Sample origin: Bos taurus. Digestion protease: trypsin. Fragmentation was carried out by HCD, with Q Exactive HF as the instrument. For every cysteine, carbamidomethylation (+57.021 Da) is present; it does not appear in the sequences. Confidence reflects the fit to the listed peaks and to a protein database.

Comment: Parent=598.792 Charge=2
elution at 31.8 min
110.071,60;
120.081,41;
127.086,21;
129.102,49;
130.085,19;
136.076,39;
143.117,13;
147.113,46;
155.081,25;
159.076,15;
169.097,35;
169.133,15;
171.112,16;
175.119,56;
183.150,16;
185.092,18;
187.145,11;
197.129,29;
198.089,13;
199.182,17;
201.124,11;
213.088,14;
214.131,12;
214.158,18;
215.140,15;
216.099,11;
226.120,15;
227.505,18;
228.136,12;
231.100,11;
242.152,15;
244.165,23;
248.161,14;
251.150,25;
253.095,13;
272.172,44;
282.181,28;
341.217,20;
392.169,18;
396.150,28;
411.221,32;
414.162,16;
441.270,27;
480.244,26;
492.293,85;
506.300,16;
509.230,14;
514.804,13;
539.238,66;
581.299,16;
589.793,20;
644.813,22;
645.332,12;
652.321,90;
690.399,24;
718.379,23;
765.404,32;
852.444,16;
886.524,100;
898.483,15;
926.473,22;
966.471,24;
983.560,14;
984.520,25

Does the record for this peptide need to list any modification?
No modifications to list.

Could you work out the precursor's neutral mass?
Take the m/z, subtract 1.00728, multiply what remains by 2, and you get 1195.569 Da.

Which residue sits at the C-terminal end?
Residue: arginine (R).

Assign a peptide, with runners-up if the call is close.
ETNSILFCGR
Match confidence: very high

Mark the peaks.
y1 = 175.119, y3 = 392.169, y4 = 539.238, y5 = 652.321, y6 = 765.404, y7 = 852.444, y8 = 966.471, b2 = 231.100, b2-H2O = 213.088, b4-H2O = 414.162, imm(F) = 120.081

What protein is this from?
Serpin B8 (SERPINB8, Q5BIR5), residues 361 to 370.

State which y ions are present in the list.
y1, y3, y4, y5, y6, y7 and y8.